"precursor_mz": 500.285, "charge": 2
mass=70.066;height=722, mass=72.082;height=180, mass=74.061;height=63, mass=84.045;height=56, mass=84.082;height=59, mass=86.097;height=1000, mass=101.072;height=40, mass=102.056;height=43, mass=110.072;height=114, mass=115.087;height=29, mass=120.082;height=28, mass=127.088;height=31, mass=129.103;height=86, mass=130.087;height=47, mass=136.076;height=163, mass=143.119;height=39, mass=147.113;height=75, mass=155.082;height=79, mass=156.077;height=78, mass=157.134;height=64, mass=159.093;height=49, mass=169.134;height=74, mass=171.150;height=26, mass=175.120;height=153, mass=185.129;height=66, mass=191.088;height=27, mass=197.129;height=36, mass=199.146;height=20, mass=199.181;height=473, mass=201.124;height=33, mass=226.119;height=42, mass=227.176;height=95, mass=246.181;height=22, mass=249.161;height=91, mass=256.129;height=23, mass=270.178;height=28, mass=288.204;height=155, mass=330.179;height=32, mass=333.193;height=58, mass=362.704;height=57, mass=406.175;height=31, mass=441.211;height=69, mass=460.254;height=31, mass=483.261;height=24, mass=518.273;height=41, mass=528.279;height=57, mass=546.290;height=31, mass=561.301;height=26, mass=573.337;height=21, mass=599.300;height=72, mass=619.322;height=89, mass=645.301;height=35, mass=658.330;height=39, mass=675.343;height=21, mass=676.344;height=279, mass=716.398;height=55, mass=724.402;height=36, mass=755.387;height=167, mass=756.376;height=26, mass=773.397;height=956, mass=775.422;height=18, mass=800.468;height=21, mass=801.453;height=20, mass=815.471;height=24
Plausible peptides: {"IIPGTGQWK": "secure, 99%"}
PTMs: none | Cleavages seen: 6 of 8 | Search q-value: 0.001 | Protein's organism: Streptomyces rimosus | Stretches of unproven order: G6-Q7
What each peak is: y1+ at 147.113 | y2+ at 333.193 | y4+ at 518.273 | y5+ at 619.322 | y6+ at 676.344 | y7+ at 773.397 | b2+ at 227.176 | y1-H2O+ at 129.103 | y1-NH3+ at 130.087 | y6-H2O+ at 658.330 | y7-H2O+ at 755.387 | y7-NH3+ at 756.376 | a2+ at 199.181 | PG-CO internal at 127.088 | PG internal at 155.082 | PGT internal at 256.129 | PGTGQ internal at 441.211 | P immonium at 70.066 | T immonium at 74.061 | Q-NH3 immonium at 84.045 | K-NH3 immonium at 84.082 | L/I immonium at 86.097 | Q immonium at 101.072 | W immonium at 159.093

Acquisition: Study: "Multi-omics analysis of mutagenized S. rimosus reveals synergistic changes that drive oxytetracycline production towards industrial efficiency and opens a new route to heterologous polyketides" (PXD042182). Taxonomy: Streptomyces rimosus subsp. rimosus. The sample: material: cells. The peptides result from digestion with trypsin. Acquired on Q Exactive HF. Fragments with a clear isotope pattern were recalculated as singly charged ions.